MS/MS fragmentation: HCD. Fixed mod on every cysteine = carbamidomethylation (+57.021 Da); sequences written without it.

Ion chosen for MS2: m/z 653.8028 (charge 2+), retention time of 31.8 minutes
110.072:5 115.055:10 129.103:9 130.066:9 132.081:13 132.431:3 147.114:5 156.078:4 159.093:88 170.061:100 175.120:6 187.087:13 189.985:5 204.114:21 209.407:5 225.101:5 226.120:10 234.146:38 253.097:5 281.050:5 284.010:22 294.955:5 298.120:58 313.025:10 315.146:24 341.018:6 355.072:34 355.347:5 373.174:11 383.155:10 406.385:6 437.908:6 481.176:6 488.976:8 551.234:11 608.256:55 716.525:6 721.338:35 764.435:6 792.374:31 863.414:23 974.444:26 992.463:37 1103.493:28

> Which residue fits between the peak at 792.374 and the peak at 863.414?
Observed 71.040, residue mass 71.037, matched to alanine (A).

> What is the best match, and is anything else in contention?
WQEAALGSDDSK
Match probability: 0.99

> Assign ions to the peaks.
147.114: y(1) +K; 234.146: y(2) +S; 551.234: y(5) +SDD; 608.256: y(6) +G; 721.338: y(7) +L; 792.374: y(8) +A; 863.414: y(9) +A; 992.463: y(10) +E; 315.146: b(2) +WQ; 129.103: y(1)-H2O; 974.444: y(10)-H2O; 1103.493: y(11)-NH3; 298.120: b(2)-NH3; 373.174: int(LGSD); 159.093: immonium W

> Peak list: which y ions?
y1, y2, y5, y6, y7, y8, y9 and y10.

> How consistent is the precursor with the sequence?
+5.6 ppm, based on a calculated m/z of 653.7991.